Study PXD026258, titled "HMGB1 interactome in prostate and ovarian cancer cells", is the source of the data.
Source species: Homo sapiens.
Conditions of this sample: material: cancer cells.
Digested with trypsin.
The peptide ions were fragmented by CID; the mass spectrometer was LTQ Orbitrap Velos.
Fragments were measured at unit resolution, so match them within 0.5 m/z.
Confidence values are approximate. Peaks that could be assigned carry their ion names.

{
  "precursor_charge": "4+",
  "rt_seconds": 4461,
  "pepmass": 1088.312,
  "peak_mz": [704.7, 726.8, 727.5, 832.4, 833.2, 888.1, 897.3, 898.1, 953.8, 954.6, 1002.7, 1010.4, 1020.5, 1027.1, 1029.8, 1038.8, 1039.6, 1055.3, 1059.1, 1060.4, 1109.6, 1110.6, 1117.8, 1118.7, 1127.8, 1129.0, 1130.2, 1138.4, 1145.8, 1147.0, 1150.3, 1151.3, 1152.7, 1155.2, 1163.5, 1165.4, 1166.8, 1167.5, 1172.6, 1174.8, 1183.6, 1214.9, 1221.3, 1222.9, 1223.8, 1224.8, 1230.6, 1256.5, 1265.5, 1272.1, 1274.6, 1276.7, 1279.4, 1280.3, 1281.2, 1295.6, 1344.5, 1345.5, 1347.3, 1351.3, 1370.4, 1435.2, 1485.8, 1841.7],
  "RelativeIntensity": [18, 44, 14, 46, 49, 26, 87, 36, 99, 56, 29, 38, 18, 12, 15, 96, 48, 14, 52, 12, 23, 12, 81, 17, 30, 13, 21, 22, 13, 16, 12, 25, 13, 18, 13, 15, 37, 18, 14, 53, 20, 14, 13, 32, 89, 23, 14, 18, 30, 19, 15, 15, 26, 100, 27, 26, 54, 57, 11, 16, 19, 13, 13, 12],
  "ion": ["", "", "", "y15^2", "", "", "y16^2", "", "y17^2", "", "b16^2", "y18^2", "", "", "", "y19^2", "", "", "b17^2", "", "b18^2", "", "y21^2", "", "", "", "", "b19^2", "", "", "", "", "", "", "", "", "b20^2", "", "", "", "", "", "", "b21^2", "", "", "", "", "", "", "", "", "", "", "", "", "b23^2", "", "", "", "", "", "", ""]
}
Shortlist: {"GWLYYEAGQRFLEVQYLTGGLIEPDTPGRVPLDEALQR": "fairly confident, 90%"}
Mods: none
Formula: C199H301N51O59
Calculated mass: 4349.2121 Da
Share of listed intensity explained: 36%
Bond coverage: 8 of 37
Protein's organism: Homo sapiens
Order not fixed by the main ion series: G1-Y16, P24-R38